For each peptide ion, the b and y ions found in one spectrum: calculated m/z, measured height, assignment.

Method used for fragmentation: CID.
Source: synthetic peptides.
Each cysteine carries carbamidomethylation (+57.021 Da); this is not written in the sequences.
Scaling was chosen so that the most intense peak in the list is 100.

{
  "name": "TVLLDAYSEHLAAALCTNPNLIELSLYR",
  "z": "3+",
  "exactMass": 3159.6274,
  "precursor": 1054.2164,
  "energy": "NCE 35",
  "mz": [314.207,326.195,338.182,390.716,427.292,447.258,451.266,503.800,538.298,542.318,609.348,613.356,621.822,651.382,657.340,666.370,692.859,728.378,776.419,780.425,796.909,863.451,864.935,893.509,960.006,972.480,992.494,1006.593,1016.548,1021.007,1078.028,1085.078,1120.636,1129.552,1149.599,1217.689,1242.636,1274.647,1310.165,1312.175,1313.674,1331.732,1355.691,1384.711,1412.234,1424.221,1432.779,1455.748,1568.832,1592.810,1705.894,1728.863,1776.931,1829.910,1847.968,1943.953],
  "rel": [1,1,4,1,1,1,8,1,21,3,20,2,1,15,5,5,20,41,10,34,15,2,17,23,4,22,3,9,2,10,2,3,9,2,3,100,2,2,1,9,26,24,3,23,2,3,13,34,35,16,3,2,1,2,1,5],
  "label": ["b3","y5++","y2","y6++","b4","y7++","y3","y8++","y4","b5","y10++","b6","b11++","y5","b12++","y11++","b13++","b14++","b7","y6","y13++","b8","b16++","y7","y17++","b18++","b9","y8","y18++","b19++","b20++","y19++","y9","b10","y20++","y10","b11","y22++","y23++","b24++","b12","y11","b25++","b13","b26++","y25++","y12","b14","b15","y13","y14","b16","y15","b17","y16","b18"]
}

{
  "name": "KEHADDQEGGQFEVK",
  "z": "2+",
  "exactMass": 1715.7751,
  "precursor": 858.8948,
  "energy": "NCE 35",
  "mz": [246.181,258.145,375.224,395.204,466.241,511.251,522.292,581.268,598.252,626.278,650.351,661.797,671.787,696.295,707.372,730.326,736.308,764.394,785.842,794.847,824.353,893.436,953.396,1010.417,1021.495,1067.439,1136.522,1195.497,1251.549,1322.586,1342.566,1459.645,1471.608,1570.677,1588.687],
  "rel": [8,5,9,7,6,6,9,37,13,2,7,1,24,99,15,100,38,57,96,68,35,22,51,10,87,15,54,12,48,30,11,17,32,13,1],
  "label": ["y2","b2","y3","b3","b4","y9++","y4","b5","b11++","y11++","y5","y12++","b12++","b6","y6","y13++","b13++","y7","b14++","y14++","b7","y8","b8","b9","y9","b10","y10","b11","y11","y12","b12","y13","b13","b14","y14"]
}

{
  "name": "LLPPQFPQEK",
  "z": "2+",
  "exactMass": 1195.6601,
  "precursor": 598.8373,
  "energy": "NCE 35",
  "mz": [227.175,276.155,324.228,388.701,404.214,421.281,485.753,501.267,542.295,549.340,648.335,696.408,776.394,793.461,873.446,921.519,970.499,1050.562],
  "rel": [1,1,1,1,1,1,100,1,1,1,1,1,1,1,1,1,7,1],
  "label": ["b2","y2","b3","y6++","y3","b4","y8++","y4","y9++","b5","y5","b6","y6","b7","y7","b8","y8","b9"]
}

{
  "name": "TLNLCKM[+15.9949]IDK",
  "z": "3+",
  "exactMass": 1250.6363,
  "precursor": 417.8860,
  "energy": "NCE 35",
  "mz": [131.574,147.113,188.116,215.139,262.140,325.681,329.182,365.699,375.224,405.696,439.217,442.266,462.238,519.260,522.259,553.273,575.802,602.297,650.354,730.392,810.385,877.427,923.469,990.511],
  "rel": [1,1,1,7,1,1,1,1,1,6,1,1,5,100,1,2,8,1,1,1,1,1,1,1],
  "label": ["y2++","y1","y3++","b2","y2","y5++","b3","b6++","y3","y6++","b7++","b4","y7++","y8++","y4","b9++","y9++","b5","y5","b6","y6","b7","y7","b8"]
}

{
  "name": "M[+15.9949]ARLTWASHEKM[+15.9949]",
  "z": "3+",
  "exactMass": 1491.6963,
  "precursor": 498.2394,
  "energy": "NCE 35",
  "mz": [147.578,166.053,188.094,212.099,219.080,244.636,280.628,294.148,295.160,324.145,359.663,375.181,388.200,423.191,423.718,452.703,488.265,503.227,535.764,560.250,589.313,600.285,637.819,647.282,664.332,673.338,718.319,775.392,846.429,904.398,933.461,1005.446,1070.520,1199.563],
  "rel": [1,20,1,1,1,2,29,11,4,39,22,5,22,31,31,18,14,1,11,45,37,34,4,65,100,24,32,24,18,4,8,1,2,1],
  "label": ["y2++","y1","b3++","y3++","b2","b4++","y4++","y2","b5++","y5++","y6++","b3","b6++","y3","b7++","y7++","b4","y8++","b9++","y4","b5","b10++","y10++","y5","b11++","y11++","y6","b6","b7","y7","b8","y8","b9","b10"]
}